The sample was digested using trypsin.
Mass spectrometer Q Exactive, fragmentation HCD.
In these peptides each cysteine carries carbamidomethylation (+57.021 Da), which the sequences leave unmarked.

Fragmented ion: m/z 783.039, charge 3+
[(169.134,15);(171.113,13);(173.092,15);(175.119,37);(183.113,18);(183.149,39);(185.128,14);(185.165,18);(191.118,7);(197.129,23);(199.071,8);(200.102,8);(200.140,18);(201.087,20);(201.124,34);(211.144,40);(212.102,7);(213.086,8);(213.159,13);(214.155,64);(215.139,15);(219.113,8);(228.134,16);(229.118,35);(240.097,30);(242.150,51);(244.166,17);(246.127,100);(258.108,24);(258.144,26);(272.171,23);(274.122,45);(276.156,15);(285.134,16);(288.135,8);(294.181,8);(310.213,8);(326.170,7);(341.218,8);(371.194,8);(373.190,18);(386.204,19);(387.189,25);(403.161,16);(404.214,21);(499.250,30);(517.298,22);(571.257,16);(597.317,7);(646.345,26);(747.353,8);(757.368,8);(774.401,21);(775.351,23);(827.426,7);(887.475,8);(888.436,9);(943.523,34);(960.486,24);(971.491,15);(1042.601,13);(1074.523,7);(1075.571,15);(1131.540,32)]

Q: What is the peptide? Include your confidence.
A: CIVSEWIAEQGNWQEIQEK 0.99

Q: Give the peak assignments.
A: y2 = 276.156, y3 = 404.214, y4 = 517.298, y5 = 646.345, y6 = 774.401, y7 = 960.486, y8 = 1074.523, y9 = 1131.540, b2 = 274.122, b3 = 373.190, b6 = 775.351, b7 = 888.436, y2-H2O = 258.144, y3-H2O = 386.204, y3-NH3 = 387.189, y6-NH3 = 757.368, b5-H2O = 571.257, a2 = 246.127, a6 = 747.353, int(QEI) = 371.194, int(SEW) = 403.161, int(QEIQ) = 499.250